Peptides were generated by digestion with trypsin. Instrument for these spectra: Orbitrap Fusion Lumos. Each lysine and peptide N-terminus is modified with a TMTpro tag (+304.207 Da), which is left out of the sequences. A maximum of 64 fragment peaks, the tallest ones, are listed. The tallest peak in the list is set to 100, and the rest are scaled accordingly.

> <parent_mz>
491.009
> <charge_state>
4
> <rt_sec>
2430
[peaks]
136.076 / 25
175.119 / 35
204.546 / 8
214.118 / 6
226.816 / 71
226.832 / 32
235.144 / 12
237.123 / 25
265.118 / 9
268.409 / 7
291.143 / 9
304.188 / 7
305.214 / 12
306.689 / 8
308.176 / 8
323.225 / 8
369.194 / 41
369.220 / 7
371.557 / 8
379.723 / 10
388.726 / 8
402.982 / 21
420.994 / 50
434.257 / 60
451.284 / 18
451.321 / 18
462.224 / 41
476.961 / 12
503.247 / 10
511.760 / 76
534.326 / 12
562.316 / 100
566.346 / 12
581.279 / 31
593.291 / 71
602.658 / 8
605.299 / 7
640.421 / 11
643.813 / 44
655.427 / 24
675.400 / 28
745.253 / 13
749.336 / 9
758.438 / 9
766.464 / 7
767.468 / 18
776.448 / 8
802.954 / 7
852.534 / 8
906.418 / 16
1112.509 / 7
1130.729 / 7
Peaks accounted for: {"y1": 175.119, "y5": 581.279, "y5++": 291.143, "y6++": 369.194, "y8++": 462.224, "y9++": 511.760, "y10++": 593.291, "y11++": 643.813, "b1": 434.257, "b2": 562.316, "b3": 675.400, "b4": 776.448, "y8-NH3": 906.418, "y9-NH3++": 503.247, "b4-H2O": 758.438, "a2": 534.326, "internal TY-CO": 237.123, "internal TY": 265.118, "immonium Y": 136.076, "intact tag": 305.214}
Putative peptide: EQITYVADRPGHDR
Conf.: 0.99
Alternative assignments: none close
PTMs: only the fixed ones
Chemical formula: C78[13C]7H134N24[15N]2O27
Theoretical neutral mass: 1960.0087 Da
Explained intensity: 59%
Bonds covered: 9 of 13
Observed mass: 1960.007 Da
Order not fixed by the main ion series: A7-D8, P10-D13